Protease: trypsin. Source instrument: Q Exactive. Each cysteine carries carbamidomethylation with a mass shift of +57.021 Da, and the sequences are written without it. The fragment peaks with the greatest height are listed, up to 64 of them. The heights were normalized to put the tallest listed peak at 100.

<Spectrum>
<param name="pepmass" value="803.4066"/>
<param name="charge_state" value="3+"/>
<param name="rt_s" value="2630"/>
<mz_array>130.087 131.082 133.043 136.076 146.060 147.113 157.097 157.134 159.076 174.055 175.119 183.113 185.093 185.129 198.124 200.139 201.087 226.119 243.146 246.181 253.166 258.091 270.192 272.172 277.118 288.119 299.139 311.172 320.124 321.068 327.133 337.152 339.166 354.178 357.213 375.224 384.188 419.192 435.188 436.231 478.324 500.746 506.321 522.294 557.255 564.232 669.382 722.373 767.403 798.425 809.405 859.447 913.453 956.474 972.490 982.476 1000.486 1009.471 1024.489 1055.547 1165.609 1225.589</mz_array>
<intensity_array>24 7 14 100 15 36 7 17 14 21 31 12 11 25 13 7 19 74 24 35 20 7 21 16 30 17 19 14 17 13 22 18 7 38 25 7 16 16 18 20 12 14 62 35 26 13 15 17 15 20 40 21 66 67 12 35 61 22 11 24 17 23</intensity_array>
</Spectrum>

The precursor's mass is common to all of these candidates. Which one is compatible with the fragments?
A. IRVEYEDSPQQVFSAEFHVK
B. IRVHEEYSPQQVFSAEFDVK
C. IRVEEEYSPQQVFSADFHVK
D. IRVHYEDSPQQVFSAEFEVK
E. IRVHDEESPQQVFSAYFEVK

IRVHYEDSPQQVFSAEFEVK, choice D.

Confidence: probable, 90%
Peaks accounted for:
- 147.113: y1+
- 246.181: y2+
- 375.224: y3+
- 522.294: y4+
- 722.373: y6+
- 809.405: y7+
- 956.474: y8+
- 1055.547: y9+
- 270.192: b2+
- 506.321: b4+
- 669.382: b5+
- 798.425: b6+
- 913.453: b7+
- 1000.486: b8+
- 500.746: b8++
- 1225.589: b10+
- 130.087: y1-NH3+
- 357.213: y3-H2O+
- 253.166: b2-NH3+
- 982.476: b8-H2O+
- 478.324: a4+
- 972.490: a8+
- 131.082: internal SA-CO
- 157.097: internal SP-CO
- 159.076: internal SA
- 185.093: internal SP
- 198.124: internal PQ-CO
- 201.087: internal AE
- 226.119: internal PQ
- 277.118: internal EF
- 288.119: internal SAE
- 354.178: internal PQQ
- 435.188: internal FSAE
- 136.076: Y immonium